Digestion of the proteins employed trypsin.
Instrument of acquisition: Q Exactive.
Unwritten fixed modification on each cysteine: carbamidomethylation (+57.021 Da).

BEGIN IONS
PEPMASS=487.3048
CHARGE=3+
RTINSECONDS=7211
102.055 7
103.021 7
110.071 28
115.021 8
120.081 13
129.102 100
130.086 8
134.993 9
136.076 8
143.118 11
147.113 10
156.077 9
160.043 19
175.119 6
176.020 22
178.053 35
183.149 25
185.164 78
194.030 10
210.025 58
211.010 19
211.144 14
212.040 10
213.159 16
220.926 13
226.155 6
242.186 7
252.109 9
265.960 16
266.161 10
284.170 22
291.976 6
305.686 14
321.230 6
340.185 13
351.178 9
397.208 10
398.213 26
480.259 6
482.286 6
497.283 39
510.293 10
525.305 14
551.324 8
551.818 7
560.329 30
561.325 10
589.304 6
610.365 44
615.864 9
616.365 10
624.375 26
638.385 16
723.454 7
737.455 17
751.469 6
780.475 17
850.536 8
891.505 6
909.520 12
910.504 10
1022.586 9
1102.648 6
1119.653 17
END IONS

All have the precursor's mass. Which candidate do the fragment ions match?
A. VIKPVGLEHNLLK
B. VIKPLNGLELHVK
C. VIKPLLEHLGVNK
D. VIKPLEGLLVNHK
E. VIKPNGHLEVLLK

Best fit: D

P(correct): 0.99
Peak identities:
y1-H2O 129.102
a2 185.164
y5 610.365
y4 497.283
y10^2 560.329
imm. H 110.071
y3 398.213
y11^2 624.375
y2 284.170
b7 737.455
y7 780.475
y10 1119.653
b2 213.159
b4-NH3^2 211.144
y5^2 305.686
internal PLE 340.185
y8 909.520
y2-H2O 266.161
internal PLEG 397.208
y11-NH3^2+i 616.365
internal PLEGL 510.293
y1 147.113
y11-NH3^2 615.864
internal NH 252.109
internal VNH 351.178
y9 1022.586
b8 850.536
y10-H2O^2 551.324
y1-NH3 130.086
internal IK 242.186
y6 723.454
imm. E 102.055
y10-NH3^2 551.818
y8-H2O 891.505
internal KP 226.155
y4-NH3 480.259